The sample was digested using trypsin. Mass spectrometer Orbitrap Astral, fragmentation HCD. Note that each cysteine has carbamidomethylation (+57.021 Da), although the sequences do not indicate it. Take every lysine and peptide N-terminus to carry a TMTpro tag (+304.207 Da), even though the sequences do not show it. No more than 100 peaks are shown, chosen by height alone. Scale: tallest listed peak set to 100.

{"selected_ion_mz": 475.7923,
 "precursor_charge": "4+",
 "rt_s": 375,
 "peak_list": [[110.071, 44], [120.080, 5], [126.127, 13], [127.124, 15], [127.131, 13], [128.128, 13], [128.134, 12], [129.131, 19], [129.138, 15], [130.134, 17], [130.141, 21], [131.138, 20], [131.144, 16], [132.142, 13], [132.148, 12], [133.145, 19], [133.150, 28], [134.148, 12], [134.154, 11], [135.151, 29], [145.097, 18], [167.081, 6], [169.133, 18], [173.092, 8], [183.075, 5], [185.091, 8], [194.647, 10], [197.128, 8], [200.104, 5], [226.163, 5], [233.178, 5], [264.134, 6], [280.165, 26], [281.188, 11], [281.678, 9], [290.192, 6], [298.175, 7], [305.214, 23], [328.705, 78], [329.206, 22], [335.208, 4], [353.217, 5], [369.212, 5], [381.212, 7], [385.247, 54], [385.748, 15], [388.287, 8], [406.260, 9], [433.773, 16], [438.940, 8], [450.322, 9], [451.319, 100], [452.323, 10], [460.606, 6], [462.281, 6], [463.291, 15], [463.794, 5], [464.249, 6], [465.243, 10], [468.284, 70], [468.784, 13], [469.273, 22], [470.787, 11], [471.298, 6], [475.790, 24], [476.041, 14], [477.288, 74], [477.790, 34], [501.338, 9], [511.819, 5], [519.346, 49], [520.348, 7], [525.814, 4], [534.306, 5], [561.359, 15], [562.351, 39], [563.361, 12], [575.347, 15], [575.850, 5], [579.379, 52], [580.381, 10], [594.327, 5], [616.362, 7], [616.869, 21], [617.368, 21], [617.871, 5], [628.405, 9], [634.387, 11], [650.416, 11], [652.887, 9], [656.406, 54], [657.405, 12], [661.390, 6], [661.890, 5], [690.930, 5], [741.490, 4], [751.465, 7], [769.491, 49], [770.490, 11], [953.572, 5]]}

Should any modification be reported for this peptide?
No modification to report.

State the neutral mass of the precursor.
1899.140 Da, found by subtracting 1.00728 from the m/z and multiplying the difference by 4.

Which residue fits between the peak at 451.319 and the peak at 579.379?
A difference of 128.060 is observed; it matches glutamine (Q), residue mass 128.059.

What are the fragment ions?
Imm-H at 110.07; reporter ion at 126.13; reporter ion at 127.12; reporter ion at 127.13; reporter ion at 128.13; reporter ion at 128.13; reporter ion at 129.13; reporter ion at 129.14; reporter ion at 130.13; reporter ion at 130.14; reporter ion at 131.14; reporter ion at 131.14; reporter ion at 132.14; reporter ion at 132.15; reporter ion at 133.15; reporter ion at 133.15; reporter ion at 134.15; reporter ion at 134.15; reporter ion at 135.15; int TA-CO at 145.10; int PS-H2O at 167.08; int PV-CO at 169.13; int TA at 173.09; int PS at 185.09; int PV at 197.13; int AQ at 200.10; y1++ at 226.16; int LPS-H2O at 280.17; y2-NH3++ at 281.68; y2++ at 290.19; int LPS at 298.18; intact tag at 305.21; b3++ at 328.71; b3++ isotope at 329.21; int PVTA at 369.21; int PSPV at 381.21; b4++ at 385.25; b4++ isotope at 385.75; b1 at 406.26; b5++ at 433.77; y1 at 451.32; y1 isotope at 452.32; b6-H2O++ at 468.28; b6-H2O++ isotope at 468.78; p-H2O++++ at 471.30; p++++ at 475.79; p++++ isotope at 476.04; b2-H2O at 501.34; b2 at 519.35; b2 isotope at 520.35; b7++ at 525.81; y2-NH3 at 562.35; b8++ at 575.35; b8++ isotope at 575.85; y2 at 579.38; y2 isotope at 580.38; b9-H2O++ at 616.87; b9-H2O++ isotope at 617.37; b9-H2O++ 2nd isotope at 617.87; a3 at 628.41; y3 at 650.42; b3 at 656.41; b3 isotope at 657.41; b10++ at 661.39; b10++ isotope at 661.89; a4 at 741.49; y4 at 751.47; b4 at 769.49; b4 isotope at 770.49; b6 at 953.57

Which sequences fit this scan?
TIHLPSPVTAQK 0.99

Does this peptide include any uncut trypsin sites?
The peptide contains none.

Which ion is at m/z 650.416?
The peak at m/z 650.416 is assigned to y3, which represents the last 3 residues (AQK), charge 1+.

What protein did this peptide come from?
Elongation factor 2 (EEF2, P13639), residues 355 to 366.